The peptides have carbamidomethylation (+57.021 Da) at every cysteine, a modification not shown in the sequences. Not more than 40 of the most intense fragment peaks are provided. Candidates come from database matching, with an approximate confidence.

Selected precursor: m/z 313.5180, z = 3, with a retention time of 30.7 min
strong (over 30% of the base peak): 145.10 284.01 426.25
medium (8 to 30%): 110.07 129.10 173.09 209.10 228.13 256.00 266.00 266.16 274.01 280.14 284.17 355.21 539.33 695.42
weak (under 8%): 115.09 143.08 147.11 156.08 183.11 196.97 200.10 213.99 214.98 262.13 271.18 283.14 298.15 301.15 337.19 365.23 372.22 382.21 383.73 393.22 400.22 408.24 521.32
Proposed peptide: TAAGVLAAHK
Reliability: 99%
Matched intensity: 52%
Backbone bonds with an ion: 8 of 9
Protein: Pyrroline-5-carboxylate reductase 1, mitochondrial (PYCR1, P32322)
Residues: 20-29
Organism: Homo sapiens
Explained peaks: 147.11 (y1 +K); 284.17 (y2 +H); 355.21 (y3 +A); 426.25 (y4 +A); 539.33 (y5 +L); 695.42 (y7 +GV); 383.73 (y8++ +A); 173.09 (b2 +TA); 301.15 (b4 +AG); 400.22 (b5 +V); 129.10 (y1-H2O); 266.16 (y2-H2O); 408.24 (y4-H2O); 283.14 (b4-H2O); 382.21 (b5-H2O); 145.10 (a2); 372.22 (a5); 200.10 (internal AAG); 228.13 (internal AGV); 280.14 (internal AAH); 393.22 (internal LAAH); 110.07 (H immonium)

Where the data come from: The sample was taken from Homo sapiens. The fragmentation method was HCD.